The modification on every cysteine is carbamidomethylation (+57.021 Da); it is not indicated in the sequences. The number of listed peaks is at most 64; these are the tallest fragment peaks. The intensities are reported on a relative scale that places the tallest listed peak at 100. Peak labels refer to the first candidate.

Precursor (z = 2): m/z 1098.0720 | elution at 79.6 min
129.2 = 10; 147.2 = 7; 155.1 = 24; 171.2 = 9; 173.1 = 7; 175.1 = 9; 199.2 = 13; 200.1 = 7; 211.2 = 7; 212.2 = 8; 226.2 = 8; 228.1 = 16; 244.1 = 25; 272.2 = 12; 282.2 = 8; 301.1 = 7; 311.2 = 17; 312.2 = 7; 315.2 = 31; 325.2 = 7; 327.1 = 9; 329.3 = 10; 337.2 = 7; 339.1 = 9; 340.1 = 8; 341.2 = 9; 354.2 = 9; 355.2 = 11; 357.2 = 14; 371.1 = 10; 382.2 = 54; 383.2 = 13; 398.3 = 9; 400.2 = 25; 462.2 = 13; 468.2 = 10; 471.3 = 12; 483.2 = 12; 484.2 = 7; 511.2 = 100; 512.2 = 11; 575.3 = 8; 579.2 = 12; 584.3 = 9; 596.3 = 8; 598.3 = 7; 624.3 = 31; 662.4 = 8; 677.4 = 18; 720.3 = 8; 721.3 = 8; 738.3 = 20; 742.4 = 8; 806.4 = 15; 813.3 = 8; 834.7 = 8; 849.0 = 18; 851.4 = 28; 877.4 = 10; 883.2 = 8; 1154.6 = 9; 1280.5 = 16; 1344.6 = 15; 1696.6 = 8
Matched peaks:
147.2 y1+ +K
315.2 y3+ +PA
462.2 y4+ +M[Oxidation]
575.3 y5+ +I
662.4 y6+ +S
806.4 y8+ +GS
877.4 y9+ +A
1344.6 y13+
155.1 b2+ +[Delta:H(2)C(2)]-AG
382.2 b4+ +LN
511.2 b5+ +E
624.3 b6+ +I
738.3 b7+ +N
851.4 b8+ +L
129.2 y1-H2O+
720.3 b7-H2O+
721.3 b7-NH3+
354.2 a4+
483.2 a5+
596.3 a6+
383.2 b4+ isotope
512.2 b5+ isotope
Potential peptides:
1. [Delta:H(2)C(2)]-AGLNEINLPELQAGSSIM[Oxidation]PAK	0.90
Mass error: -0.4 ppm; Explained intensity: 50%; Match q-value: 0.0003; Precursor neutral mass: 2194.129 Da; Order not fixed by the main ion series: A1-G2, L3-N4, P9-Q12, G14-S15, P19-A20

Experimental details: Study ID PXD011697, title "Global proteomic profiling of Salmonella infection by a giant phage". Organism of origin: Salmonella phage SPN3US. Recorded for this sample: material: cells; medium: M9CA medium with glucose. Enzyme used for proteolysis: trypsin. Instrument: Orbitrap Fusion Lumos. Fragment masses are of low resolution, good to about 0.5 m/z.